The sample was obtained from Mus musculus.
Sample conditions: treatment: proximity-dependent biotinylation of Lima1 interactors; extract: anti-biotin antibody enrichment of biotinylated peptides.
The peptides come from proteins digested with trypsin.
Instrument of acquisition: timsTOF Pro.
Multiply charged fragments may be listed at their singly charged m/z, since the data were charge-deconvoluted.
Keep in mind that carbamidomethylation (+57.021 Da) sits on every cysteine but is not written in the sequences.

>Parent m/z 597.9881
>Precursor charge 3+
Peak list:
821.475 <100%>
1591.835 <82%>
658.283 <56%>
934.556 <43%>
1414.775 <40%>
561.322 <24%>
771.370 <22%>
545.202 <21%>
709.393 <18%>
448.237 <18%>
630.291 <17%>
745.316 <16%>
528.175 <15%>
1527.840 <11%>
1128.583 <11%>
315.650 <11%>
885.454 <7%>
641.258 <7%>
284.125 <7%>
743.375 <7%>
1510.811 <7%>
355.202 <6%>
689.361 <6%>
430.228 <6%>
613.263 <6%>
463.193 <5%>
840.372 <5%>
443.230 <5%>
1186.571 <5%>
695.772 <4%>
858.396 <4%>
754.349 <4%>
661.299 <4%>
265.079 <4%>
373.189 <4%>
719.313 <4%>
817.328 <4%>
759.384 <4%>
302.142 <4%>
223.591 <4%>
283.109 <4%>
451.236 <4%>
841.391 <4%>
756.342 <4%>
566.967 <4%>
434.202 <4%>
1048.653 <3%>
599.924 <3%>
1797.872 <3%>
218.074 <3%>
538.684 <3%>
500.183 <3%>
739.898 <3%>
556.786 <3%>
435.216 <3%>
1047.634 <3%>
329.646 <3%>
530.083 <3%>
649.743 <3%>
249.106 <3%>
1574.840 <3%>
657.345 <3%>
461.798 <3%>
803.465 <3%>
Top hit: SIPDAM[+15.9949]NLILFLATEK (90%)
Modified residues: oxidation on M6
Theoretical neutral mass: 1790.9488 Da
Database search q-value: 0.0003
Taxon: Mus musculus
Observed mass: 1790.942 Da
Assigned peaks: 448.237 y4, 561.322 y5, 821.475 y7, 934.556 y8, 1047.634 y9, 1591.835 y14, 745.316 b7, 858.396 b8, 430.228 y4-H2O, 803.465 y7-H2O, 1527.840 y14-CH4SO, 613.263 b6-H2O, 284.125 int PDA, 545.202 int PDAM[+15.9949]N, 658.283 int PDAM[+15.9949]NL